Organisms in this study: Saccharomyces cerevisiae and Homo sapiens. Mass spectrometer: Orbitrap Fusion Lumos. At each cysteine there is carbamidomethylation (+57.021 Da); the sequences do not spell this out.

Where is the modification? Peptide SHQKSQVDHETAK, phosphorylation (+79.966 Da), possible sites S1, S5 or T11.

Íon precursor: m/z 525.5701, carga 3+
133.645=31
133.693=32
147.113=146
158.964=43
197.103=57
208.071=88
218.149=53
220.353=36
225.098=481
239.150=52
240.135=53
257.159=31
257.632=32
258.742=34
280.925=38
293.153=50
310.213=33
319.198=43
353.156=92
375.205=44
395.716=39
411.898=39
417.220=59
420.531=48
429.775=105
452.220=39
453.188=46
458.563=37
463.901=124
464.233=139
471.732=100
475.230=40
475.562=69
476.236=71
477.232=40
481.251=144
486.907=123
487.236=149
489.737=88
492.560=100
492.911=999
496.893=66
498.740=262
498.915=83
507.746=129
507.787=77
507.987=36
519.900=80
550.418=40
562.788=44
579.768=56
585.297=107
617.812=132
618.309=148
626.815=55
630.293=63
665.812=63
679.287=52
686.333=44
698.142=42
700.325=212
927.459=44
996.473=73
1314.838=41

S5 carries the modification: SHQKS(ph)QVDHETAK. Judged by b2 at 225.098, b3 at 353.156 and b4 at 481.251, the fit is to S5 and not to S1. What is seen for y5(2+) at 293.153, y5 at 585.297 and y6 at 700.325 fits S5 and does not fit T11.

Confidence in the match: almost certain, 99%
Peak assignments:
ion	m/z
y1	147.113
a2	197.103
y2	218.149
b2	225.098
QK internal	257.159
y5(2+)	293.153
y3	319.198
b3	353.156
y8(2+)	464.233
b4	481.251
p-98(3+)	492.911
y9-98(2+)	498.740
p-17(3+)	519.900
y10-98(2+)	562.788
b10-98(2+)	579.768
y5	585.297
y11-98(2+)	626.815
b11-98(2+)	630.293
b12-98(2+)	665.812
b11(2+)	679.287
y6	700.325
y8	927.459
y9-98	996.473